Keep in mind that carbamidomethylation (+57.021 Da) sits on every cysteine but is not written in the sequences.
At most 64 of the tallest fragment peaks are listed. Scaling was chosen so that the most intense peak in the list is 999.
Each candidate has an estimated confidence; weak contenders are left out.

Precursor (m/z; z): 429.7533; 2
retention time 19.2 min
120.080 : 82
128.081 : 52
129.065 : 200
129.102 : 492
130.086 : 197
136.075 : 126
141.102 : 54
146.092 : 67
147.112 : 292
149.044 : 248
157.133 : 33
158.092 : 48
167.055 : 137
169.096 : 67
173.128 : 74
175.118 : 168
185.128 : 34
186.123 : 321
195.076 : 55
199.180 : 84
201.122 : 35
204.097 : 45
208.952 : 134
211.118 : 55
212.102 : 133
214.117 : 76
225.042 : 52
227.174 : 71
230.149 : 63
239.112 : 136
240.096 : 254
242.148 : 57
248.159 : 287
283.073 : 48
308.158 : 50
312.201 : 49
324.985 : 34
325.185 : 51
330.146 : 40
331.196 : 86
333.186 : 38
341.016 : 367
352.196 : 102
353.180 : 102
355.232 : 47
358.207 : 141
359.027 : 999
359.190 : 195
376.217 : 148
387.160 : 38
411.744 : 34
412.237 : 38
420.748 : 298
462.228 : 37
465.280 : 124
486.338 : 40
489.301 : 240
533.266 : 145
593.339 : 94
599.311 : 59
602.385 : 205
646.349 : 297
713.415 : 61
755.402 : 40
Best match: QQLLQTK - 0.99
Calculated monoisotopic mass: 857.4971 Da | Mass error: -5.8 ppm | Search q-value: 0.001 | Protein: Dystrophin (Dmd, P11531) | Organism: Mus musculus | Measured neutral mass: 857.492 Da
Peaks accounted for:
  129.102 y1-H2O
  130.086 y1-NH3
  147.112 y1
  230.149 y2-H2O
  239.112 b2-H2O
  240.096 b2-NH3
  248.159 y2
  352.196 b3-H2O
  353.180 b3-NH3
  355.232 internal-QLL
  358.207 y3-H2O
  359.190 y3-NH3
  376.217 y3
  420.748 parent-H2O^2
  465.280 b4-H2O
  489.301 y4
  593.339 b5-H2O
  602.385 y5
  713.415 y6-NH3

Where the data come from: The sample originates from Mus musculus. Experimental condition: strain: C57BL/6J; material: quadriceps muscle; extract: multiplexed kinase inhibitor bead enrichment. The protein sample was treated with trypsin for digestion. Instrument: Q Exactive HF; fragmentation: HCD.